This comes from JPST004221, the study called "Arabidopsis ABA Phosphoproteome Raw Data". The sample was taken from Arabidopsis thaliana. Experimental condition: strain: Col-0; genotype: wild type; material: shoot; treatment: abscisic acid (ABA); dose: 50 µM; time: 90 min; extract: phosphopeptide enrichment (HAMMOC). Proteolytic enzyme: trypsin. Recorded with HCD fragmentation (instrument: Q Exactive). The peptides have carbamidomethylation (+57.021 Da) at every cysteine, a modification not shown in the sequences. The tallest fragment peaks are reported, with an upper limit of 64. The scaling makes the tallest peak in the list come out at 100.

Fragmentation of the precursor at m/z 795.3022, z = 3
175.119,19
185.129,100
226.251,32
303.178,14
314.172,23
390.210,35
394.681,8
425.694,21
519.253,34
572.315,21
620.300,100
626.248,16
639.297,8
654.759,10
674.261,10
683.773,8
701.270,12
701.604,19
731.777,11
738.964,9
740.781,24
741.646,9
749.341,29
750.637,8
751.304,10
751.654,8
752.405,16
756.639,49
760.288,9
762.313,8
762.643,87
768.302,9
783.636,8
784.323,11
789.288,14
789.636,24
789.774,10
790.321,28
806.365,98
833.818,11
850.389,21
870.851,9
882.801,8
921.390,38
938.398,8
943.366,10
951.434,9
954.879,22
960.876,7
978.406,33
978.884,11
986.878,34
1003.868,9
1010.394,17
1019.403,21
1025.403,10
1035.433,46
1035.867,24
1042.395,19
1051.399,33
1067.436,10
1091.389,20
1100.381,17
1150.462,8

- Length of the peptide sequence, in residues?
  Number of residues: 21.

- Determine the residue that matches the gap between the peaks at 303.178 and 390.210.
  That is a gap of 87.032, so it matches serine (S) (residue mass 87.032).

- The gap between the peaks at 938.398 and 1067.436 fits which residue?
  Observed 129.038, residue mass 129.043, matched to glutamate (E).

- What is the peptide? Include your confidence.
  1. ALESM[Oxidation]M[Oxidation]KDES[Phospho]DGGDGETESQR (prob. 99%)

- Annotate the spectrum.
  175.119 y1
185.129 b2
303.178 y2
314.172 b3
390.210 y3
394.681 y7-18^2
519.253 y4
620.300 y5
626.248 b11-98^2
654.759 b12-98^2
740.781 b14-98^2
749.341 y6
762.643 precursor-98^3
789.774 b14^2
806.365 y7
833.818 b16-98^2
882.801 b16^2
921.390 y8
938.398 b8
943.366 y17-98^2
978.406 y9
986.878 y18-98^2
1003.868 y18-64^2
1035.433 y10
1035.867 y18^2
1051.399 y19-98^2
1067.436 b9
1091.389 y19-18^2
1100.381 y19^2
1150.462 y11